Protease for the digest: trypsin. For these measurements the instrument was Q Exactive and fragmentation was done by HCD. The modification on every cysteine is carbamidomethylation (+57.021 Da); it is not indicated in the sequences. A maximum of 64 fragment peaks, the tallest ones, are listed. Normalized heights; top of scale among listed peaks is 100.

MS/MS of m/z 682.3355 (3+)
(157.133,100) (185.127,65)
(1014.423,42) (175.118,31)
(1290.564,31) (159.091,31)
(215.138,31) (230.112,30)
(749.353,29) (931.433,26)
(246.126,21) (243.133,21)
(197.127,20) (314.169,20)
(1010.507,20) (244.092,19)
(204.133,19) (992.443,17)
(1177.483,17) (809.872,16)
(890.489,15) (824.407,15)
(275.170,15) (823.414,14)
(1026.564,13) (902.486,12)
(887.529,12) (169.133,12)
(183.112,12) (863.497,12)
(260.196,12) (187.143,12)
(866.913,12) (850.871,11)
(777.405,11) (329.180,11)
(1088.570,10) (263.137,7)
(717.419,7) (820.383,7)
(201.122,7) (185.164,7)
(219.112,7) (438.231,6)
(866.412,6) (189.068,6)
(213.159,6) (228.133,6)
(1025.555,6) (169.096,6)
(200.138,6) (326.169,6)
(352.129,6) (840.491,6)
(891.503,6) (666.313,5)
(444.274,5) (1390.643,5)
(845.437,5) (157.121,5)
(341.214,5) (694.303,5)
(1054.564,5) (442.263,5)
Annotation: a2 = 157.133 | b2 = 185.127 | y2 = 204.133 | y3 = 275.170 | b3 = 314.169 | int. TQV = 329.180 | int. QVL = 341.214 | y4 = 438.231 | int. ITQV = 442.263 | y6 = 666.313 | y14(2+) = 809.872 | y15(2+) = 866.412 | y15(2+) M+1 = 866.913 | y9 = 1014.423 | y10 = 1177.483 | y11 = 1290.564
Proposed peptide: ALEITQVLYPNDNNYAGK with a sodium ion in place of a proton (+21.982 Da); the site is not settled
Confidence in the match: 0.90
Observed mass: 2043.985 Da